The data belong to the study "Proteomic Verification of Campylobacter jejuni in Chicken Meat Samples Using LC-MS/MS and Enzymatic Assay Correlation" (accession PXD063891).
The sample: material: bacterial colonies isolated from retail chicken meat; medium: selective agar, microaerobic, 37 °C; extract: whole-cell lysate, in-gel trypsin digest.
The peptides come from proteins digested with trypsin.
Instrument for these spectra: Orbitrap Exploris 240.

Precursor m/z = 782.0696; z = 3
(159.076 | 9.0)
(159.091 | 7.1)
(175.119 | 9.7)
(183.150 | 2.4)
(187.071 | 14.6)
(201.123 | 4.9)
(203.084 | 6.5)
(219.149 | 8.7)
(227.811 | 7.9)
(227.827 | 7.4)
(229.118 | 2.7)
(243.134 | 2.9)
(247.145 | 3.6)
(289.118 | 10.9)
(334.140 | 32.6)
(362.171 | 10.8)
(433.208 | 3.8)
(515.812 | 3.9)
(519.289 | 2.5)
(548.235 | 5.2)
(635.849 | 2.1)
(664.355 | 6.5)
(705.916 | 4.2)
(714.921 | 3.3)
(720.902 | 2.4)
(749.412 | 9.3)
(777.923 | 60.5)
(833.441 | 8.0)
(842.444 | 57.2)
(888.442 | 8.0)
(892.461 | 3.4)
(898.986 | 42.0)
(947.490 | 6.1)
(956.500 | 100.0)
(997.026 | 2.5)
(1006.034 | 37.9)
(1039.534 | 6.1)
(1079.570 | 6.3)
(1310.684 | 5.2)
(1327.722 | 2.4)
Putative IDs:
#1 DAFVDIEGGIGTLFTYSGVARR (prob. 99%)
PTMs: none | Theoretical neutral mass: 2343.1859 Da | Precursor mass error: +0.5 ppm | Explained intensity: 88% | Cleavages seen: 11 of 21 | Observed mass: 2343.187 Da
Annotated peaks:
(159.076 | 9.0) = a2
(159.091 | 7.1) = none
(175.119 | 9.7) = y1
(183.150 | 2.4) = none
(187.071 | 14.6) = b2
(201.123 | 4.9) = int(DI-CO)
(203.084 | 6.5) = none
(219.149 | 8.7) = int(FV-CO)
(227.811 | 7.9) = none
(227.827 | 7.4) = none
(229.118 | 2.7) = int(DI)
(243.134 | 2.9) = int(IE)
(247.145 | 3.6) = int(FV)
(289.118 | 10.9) = none
(334.140 | 32.6) = b3
(362.171 | 10.8) = int(FVD)
(433.208 | 3.8) = b4
(515.812 | 3.9) = none
(519.289 | 2.5) = none
(548.235 | 5.2) = b5
(635.849 | 2.1) = y11^2+
(664.355 | 6.5) = y12^2+
(705.916 | 4.2) = none
(714.921 | 3.3) = none
(720.902 | 2.4) = y13^2+
(749.412 | 9.3) = y14^2+
(777.923 | 60.5) = y15^2+
(833.441 | 8.0) = y16-H2O^2+
(842.444 | 57.2) = y16^2+
(888.442 | 8.0) = none
(892.461 | 3.4) = y8-NH3
(898.986 | 42.0) = y17^2+
(947.490 | 6.1) = y18-H2O^2+
(956.500 | 100.0) = y18^2+
(997.026 | 2.5) = y19-H2O^2+
(1006.034 | 37.9) = y19^2+
(1039.534 | 6.1) = y9-NH3
(1079.570 | 6.3) = y20^2+
(1310.684 | 5.2) = y12-NH3
(1327.722 | 2.4) = y12